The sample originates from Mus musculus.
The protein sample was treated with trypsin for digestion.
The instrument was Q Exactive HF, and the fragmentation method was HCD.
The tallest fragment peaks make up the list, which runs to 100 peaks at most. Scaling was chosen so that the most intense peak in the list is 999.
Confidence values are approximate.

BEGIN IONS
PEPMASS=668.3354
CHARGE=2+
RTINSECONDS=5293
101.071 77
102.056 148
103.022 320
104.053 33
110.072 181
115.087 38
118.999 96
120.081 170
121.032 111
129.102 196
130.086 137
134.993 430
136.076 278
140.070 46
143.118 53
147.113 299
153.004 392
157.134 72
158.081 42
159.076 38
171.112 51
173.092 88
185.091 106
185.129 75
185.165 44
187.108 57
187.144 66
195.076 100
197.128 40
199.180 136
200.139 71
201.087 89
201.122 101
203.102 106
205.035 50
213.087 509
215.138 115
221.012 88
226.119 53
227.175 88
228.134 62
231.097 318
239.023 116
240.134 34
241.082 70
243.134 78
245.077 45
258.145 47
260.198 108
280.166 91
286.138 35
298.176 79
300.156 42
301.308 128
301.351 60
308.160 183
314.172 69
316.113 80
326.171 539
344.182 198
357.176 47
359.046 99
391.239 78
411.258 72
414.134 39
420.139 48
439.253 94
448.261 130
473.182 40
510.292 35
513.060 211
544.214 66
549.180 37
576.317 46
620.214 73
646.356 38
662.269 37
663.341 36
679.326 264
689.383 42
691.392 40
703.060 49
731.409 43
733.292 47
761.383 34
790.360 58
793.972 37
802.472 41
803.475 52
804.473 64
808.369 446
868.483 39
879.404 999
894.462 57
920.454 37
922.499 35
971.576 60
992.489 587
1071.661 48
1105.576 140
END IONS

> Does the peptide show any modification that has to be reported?
No modification to report.

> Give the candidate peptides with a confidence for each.
ETILAECQGMIK
Reliability: 0.99
Close rivals: nothing close

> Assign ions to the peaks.
  879.404 y8
  992.489 y9
  326.171 b3-H2O
  213.087 b2-H2O
  808.369 y7
  231.097 b2
  147.113 y1
  679.326 y6
  344.182 b3
  129.102 y1-H2O
  102.056 a1
  1105.576 y10
  130.086 y1-NH3
  199.180 internal IL-CO
  448.261 y4
  215.138 internal TI
  260.198 y2
  203.102 a2
  439.253 b4-H2O
  201.087 internal AE
  173.092 internal AE-CO
  227.175 internal IL
  391.239 y3
  101.071 immonium Q
  185.129 internal LA
  157.134 internal LA-CO
  314.172 internal LAE
  187.144 internal TI-CO
  790.360 y7-H2O
  420.139 internal CQGM
  576.317 y5
  197.128 internal TI-H2O
  510.292 b5-H2O
  104.053 immonium M

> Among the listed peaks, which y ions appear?
y1, y2, y3, y4, y5, y6, y7, y8, y9 and y10.

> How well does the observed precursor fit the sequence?
Computed m/z 668.3360, giving -0.9 ppm error.

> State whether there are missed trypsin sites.
None.

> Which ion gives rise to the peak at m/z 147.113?
m/z 147.113 = y1; the last residue (K), charge 1+.